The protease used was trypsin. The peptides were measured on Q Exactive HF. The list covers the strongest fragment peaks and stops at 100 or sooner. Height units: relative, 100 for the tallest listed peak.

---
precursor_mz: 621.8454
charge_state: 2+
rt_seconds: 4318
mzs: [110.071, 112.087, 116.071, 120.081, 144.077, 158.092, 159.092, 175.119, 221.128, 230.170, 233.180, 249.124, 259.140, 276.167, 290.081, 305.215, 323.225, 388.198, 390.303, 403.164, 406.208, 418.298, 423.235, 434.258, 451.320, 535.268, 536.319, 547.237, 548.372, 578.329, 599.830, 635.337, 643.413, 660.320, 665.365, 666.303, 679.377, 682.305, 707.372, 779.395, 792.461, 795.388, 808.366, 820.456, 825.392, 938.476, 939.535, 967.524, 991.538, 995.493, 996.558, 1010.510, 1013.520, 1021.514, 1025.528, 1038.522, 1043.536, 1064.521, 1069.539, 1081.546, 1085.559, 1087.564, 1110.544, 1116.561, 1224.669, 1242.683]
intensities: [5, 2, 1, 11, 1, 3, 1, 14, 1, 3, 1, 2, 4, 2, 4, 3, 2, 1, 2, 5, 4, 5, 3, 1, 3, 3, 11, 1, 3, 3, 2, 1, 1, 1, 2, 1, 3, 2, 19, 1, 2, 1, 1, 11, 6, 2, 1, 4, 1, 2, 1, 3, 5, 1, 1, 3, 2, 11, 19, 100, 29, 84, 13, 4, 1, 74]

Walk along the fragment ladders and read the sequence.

Precursor: m/z 621.8454; charge: 2+; neutral mass: 1241.676 Da.

y series (read from the C-terminus; start 19.018, water plus a proton):
y1 175.119: +156.101 = R
y2 276.167: +101.048 = T
y3 423.235: +147.068 = F
y4 536.319: +113.084 = L/I
y5 665.365: +129.046 = E
y6 825.392: +160.027 = C(+57.02)
Whole peptide (MH+) minus the last y ion: 417.29 = L/I with the terminal +304.21

b ions in order from the N-terminus, measured from a proton (1.007):
b1 418.298: +417.291 = L/I with the terminal +304.21
b2 578.329: +160.031 = C(+57.02)
b3 707.372: +129.043 = E
b4 820.456: +113.084 = L/I
b5 967.524: +147.068 = F
MH+ - H2O - last b ion: 257.15 = maybe R + T; order not shown

The matched sequence, (tmtpro)-LC(cam)EIFTR, has a theoretical mass of 1241.676 Da. The mass differences alone cannot distinguish L from I.

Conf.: confident
Assigned peaks: [(1242.683, "prec+"), (707.372, "b3+"), (175.119, "y1+"), (536.319, "y4+"), (820.456, "b4+"), (120.081, "immonium F"), (825.392, "y6+"), (418.298, "b1+"), (403.164, "internal-C(cam)EI"), (259.140, "y2-NH3+"), (967.524, "b5+"), (406.208, "y3-NH3+"), (578.329, "b2+"), (679.377, "a3+"), (305.215, "tag ion"), (158.092, "y1-NH3+"), (423.235, "y3+"), (792.461, "a4+"), (665.365, "y5+"), (276.167, "y2+"), (390.303, "a1+"), (112.087, "immonium R-NH3"), (808.366, "y6-NH3+"), (939.535, "a5+")]